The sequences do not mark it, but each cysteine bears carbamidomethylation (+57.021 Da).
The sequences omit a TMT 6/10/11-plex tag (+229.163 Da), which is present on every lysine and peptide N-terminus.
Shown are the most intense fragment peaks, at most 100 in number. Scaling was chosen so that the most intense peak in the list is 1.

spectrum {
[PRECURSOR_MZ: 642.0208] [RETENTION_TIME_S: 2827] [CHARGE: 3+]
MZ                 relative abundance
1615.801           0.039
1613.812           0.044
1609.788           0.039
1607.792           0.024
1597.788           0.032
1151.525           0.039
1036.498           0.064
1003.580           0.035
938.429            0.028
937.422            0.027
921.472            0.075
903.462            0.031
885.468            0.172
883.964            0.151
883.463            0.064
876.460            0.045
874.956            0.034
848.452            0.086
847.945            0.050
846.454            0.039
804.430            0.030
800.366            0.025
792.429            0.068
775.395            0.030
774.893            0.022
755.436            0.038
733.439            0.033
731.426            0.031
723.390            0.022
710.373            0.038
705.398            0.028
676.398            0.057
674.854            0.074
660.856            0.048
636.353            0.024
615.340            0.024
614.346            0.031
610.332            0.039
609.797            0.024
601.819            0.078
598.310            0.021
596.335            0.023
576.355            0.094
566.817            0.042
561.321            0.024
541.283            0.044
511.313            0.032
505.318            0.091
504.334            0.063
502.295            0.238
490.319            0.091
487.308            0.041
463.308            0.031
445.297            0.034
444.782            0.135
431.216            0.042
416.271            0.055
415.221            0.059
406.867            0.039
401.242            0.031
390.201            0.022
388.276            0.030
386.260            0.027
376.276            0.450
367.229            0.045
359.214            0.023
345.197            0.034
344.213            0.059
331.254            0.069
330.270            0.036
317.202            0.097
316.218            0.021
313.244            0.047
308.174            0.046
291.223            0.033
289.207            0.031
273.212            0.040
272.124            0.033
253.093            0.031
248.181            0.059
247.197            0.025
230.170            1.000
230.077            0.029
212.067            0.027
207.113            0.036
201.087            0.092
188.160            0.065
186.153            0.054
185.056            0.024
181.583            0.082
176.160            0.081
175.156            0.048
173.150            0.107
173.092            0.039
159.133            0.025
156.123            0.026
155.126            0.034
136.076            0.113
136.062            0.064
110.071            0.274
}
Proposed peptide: SVKDDESEAEK
Confidence in the match: 99%
PTMs: only the fixed ones; Monoisotopic mass: 1923.0405 Da; Precursor error: +0.0 ppm; Matched intensity: 45%; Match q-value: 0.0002; Species: Plasmodium falciparum; Neutral mass: 1923.041 Da; Order not fixed by the main ion series: none
Explained peaks: 230.170 [intact tag] | 289.207 [a1] | 317.202 [b1] | 376.276 [y1] | 388.276 [a2] | 416.271 [b2] | 444.782 [b4++] | 487.308 [y2-H2O] | 502.295 [b5++] | 505.318 [y2] | 566.817 [b6++] | 576.355 [y3] | 601.819 [b7-NH3++] | 610.332 [b7++] | 674.854 [b8++] | 705.398 [y4] | 710.373 [b9++] | 774.893 [b10++] | 775.395 [b10++ iso1] | 792.429 [y5] | 804.430 [y10++] | 903.462 [y6-H2O] | 921.472 [y6] | 1003.580 [b5] | 1036.498 [y7] | 1151.525 [y8]

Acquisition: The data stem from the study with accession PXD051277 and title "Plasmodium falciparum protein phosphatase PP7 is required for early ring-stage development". Species sampled: Plasmodium falciparum 3D7. The sample: strain: 3D7 DiCre PP7-HA:loxP; material: schizonts (saponin-lysed parasite pellet); medium: RPMI 1640 with Albumax II in human erythrocytes; extract: SMOAC phosphopeptide enrichment, basic reversed-phase fractionation; tmt channels: vehicle (DMSO) vs rapamycin-induced PP7 disruption, 5 each; fraction: fraction 4. The proteins were cleaved with trypsin. Run on Orbitrap Eclipse, fragmented with HCD.